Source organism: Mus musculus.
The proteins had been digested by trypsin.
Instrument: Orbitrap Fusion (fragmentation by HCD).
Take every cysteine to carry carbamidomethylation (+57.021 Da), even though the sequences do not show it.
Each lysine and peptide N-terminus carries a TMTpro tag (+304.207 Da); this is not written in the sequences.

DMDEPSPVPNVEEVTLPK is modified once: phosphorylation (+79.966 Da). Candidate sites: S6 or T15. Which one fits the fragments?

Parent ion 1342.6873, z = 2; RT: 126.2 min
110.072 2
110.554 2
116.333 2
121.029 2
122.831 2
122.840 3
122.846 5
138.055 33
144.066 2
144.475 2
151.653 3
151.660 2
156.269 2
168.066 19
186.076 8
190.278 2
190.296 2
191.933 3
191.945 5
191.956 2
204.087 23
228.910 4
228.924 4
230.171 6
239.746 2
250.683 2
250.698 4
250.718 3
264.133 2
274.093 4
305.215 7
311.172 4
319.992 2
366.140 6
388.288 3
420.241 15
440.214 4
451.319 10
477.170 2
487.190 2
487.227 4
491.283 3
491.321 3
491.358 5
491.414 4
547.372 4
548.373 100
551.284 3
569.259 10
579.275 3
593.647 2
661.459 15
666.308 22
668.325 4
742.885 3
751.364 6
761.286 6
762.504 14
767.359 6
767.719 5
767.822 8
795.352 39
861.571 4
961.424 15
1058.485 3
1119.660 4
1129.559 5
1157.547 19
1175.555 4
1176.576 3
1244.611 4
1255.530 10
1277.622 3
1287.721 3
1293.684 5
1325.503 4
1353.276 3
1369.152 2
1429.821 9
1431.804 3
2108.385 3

The ions y4 at 762.504, b8 at 1255.530 and y10 at 1429.821 fit S6 and not T15. The answer is S6, corresponding to DMDEPS(+79.97)PVPNVEEVTLPK.

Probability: 90%
Peak identities: whole tag 305.215, int VPN 311.172, b1 420.241, int PNVE 440.214, y1 451.319, y2 548.373, b2 551.284, int PNVEE 569.259, y3 661.459, b3 666.308, int PNVEEV 668.325, y4 762.504, a4 767.359, b4 795.352, y5 861.571, b6-H3PO4 961.424, b7-H3PO4 1058.485, y7 1119.660, b8-H3PO4 1157.547, b8 1255.530, parent-H3PO4^2+ 1293.684, y10 1429.821